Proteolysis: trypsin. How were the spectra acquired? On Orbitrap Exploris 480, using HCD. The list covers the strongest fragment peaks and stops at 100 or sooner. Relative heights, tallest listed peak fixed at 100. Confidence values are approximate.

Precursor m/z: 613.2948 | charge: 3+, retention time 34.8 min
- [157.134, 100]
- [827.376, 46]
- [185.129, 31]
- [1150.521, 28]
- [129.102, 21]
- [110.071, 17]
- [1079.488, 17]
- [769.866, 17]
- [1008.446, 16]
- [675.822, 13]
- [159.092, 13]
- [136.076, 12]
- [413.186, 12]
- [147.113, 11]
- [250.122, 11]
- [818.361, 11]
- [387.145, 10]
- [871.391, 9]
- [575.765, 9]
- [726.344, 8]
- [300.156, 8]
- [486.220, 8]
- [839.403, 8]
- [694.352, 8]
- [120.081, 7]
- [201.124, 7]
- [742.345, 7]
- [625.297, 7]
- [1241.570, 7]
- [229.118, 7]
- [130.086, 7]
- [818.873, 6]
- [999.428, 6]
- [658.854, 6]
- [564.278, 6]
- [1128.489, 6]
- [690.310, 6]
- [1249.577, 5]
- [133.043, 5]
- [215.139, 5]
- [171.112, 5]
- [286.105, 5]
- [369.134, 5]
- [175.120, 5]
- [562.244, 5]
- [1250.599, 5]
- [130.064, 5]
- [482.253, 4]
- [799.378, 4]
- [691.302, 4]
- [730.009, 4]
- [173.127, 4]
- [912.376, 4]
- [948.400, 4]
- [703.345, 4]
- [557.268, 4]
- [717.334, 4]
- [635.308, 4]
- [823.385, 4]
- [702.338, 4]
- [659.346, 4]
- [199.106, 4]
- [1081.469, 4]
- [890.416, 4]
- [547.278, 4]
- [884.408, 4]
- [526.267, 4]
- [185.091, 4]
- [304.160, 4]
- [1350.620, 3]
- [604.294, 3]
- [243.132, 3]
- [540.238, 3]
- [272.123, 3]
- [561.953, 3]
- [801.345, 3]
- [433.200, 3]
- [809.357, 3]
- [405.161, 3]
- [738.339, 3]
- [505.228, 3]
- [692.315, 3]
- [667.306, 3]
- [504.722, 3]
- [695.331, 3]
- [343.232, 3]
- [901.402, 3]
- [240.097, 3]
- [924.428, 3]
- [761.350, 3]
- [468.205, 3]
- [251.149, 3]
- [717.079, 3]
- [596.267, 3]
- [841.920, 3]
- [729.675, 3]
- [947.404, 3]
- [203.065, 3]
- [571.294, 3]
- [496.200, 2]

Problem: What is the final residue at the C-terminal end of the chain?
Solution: It is lysine (K).

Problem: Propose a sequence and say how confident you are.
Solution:
1. ALDSTTVAAHESEIYCK (confidence 99%)

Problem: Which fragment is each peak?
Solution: 157.13 [a2] | 827.38 [y15++] | 185.13 [b2] | 1150.52 [y10] | 129.10 [y1-H2O] | 110.07 [immonium H] | 1079.49 [y9] | 769.87 [y14++] | 1008.45 [y8] | 675.82 [y12++] | 136.08 [immonium Y] | 413.19 [y3] | 147.11 [y1] | 250.12 [y2] | 871.39 [y7] | 575.77 [y10++] | 726.34 [y13++] | 300.16 [b3] | 201.12 [internal TV] | 742.35 [y6] | 625.30 [y11++] | 229.12 [internal LD] | 130.09 [y1-NH3] | 1249.58 [y11] | 215.14 [internal EI-CO] | 171.11 [internal VA] | 173.13 [internal TV-CO] | 717.33 [y13-H2O++] | 526.27 [y4] | 243.13 [internal EI] | 405.16 [internal DSTT] | 505.23 [y8++ M+1] | 667.31 [y12-NH3++] | 504.72 [y8++] | 761.35 [y14-NH3++] | 203.07 [internal DS]

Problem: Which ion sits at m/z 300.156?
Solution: The ion at m/z 300.156 is b3, corresponding to the first 3 residues (ALD), charge 1+.

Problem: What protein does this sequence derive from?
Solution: Cysteine and glycine-rich protein 3 (Csrp3, P50462), residues 43 to 59.

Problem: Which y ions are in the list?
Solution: y1, y2, y3, y4, y6, y7, y8, y9, y10, y11, y12, y13, y14 and y15.